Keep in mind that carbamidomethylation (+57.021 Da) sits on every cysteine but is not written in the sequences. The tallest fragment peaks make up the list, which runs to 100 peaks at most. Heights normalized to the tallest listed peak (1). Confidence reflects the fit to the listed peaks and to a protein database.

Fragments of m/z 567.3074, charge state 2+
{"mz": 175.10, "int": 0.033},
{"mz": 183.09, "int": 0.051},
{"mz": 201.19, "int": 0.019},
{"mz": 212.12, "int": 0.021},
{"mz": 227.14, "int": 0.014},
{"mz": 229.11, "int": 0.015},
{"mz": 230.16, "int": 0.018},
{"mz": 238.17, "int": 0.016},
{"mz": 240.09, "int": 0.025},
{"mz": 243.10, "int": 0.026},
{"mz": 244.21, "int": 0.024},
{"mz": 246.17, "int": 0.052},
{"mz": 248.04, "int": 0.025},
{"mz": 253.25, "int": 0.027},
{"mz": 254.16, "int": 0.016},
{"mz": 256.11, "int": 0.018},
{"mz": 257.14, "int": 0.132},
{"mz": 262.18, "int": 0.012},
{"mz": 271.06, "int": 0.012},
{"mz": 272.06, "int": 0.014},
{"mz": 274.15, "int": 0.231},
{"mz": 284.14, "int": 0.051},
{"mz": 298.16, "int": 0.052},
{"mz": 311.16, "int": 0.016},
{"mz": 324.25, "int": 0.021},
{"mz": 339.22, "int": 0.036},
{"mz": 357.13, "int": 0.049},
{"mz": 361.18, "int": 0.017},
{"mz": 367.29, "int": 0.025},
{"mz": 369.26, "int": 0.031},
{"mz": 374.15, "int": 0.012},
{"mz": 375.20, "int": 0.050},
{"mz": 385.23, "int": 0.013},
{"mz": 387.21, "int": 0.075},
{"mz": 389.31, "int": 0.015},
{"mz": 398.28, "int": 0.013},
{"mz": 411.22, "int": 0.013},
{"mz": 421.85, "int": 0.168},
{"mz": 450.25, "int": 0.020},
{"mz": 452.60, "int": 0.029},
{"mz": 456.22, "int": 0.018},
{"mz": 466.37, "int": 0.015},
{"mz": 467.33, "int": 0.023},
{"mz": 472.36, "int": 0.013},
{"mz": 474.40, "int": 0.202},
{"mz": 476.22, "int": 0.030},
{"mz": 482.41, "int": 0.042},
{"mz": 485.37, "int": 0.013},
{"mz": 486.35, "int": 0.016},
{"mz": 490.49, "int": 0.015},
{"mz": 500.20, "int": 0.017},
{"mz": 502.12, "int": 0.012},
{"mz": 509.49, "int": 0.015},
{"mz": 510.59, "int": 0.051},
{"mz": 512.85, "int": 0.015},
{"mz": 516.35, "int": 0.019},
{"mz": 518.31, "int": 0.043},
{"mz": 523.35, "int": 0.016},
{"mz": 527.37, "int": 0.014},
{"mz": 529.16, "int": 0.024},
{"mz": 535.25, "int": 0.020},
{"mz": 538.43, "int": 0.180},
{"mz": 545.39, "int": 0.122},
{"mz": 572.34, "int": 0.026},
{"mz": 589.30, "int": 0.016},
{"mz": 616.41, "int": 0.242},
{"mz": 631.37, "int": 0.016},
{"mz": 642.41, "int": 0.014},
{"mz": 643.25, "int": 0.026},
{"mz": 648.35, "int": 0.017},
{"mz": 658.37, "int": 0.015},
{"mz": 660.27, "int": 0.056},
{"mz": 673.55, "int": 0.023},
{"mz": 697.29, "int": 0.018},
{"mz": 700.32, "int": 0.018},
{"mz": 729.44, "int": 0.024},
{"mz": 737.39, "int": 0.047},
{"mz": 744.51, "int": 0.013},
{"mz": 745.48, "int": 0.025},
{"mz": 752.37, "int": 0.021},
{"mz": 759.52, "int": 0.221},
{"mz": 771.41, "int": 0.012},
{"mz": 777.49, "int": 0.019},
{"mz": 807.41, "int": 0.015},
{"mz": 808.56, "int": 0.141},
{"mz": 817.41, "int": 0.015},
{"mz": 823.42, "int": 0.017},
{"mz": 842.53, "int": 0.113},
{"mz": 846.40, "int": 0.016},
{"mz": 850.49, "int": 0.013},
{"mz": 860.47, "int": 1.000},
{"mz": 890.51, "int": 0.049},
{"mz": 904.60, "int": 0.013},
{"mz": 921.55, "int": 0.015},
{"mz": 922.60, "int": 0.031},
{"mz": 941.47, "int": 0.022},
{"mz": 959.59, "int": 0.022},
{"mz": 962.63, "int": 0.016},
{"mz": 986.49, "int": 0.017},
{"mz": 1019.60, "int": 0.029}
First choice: ICTE[Methyl]AASIVR (fairly high, 90%)
Mods: methylation on E4; Molecular formula: C47H84N14O16S; Mass error: +8.1 ppm; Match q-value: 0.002; Stretches of unproven order: I1-C2, I8-V9
Fragment ions:
m/z 860.47: y8
m/z 616.41: y6
m/z 274.15: b2 or y2
m/z 759.52: y7
m/z 474.40: y4
m/z 421.85: y8-H2O++
m/z 257.14: y2-NH3 or b2-NH3
m/z 545.39: y5
m/z 842.53: y8-H2O or b8-H2O
m/z 387.21: y3
m/z 660.27: b6
m/z 246.17: a2
m/z 375.20: b3
m/z 357.13: b3-H2O
m/z 518.31: b4
m/z 175.10: y1
m/z 369.26: y3-H2O
m/z 729.44: b7-H2O
m/z 941.47: b9-H2O
m/z 959.59: b9

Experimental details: The sample material stems from Leishmania donovani. Sample conditions: strain: HU3; material: promastigote cells; time: mid-logarithmic growth phase; medium: RPMI with 10% fetal bovine serum and hemin. The enzyme used for digestion was trypsin. Instrument | LTQ Orbitrap Velos. The fragment scans are low resolution (about ±0.5 m/z).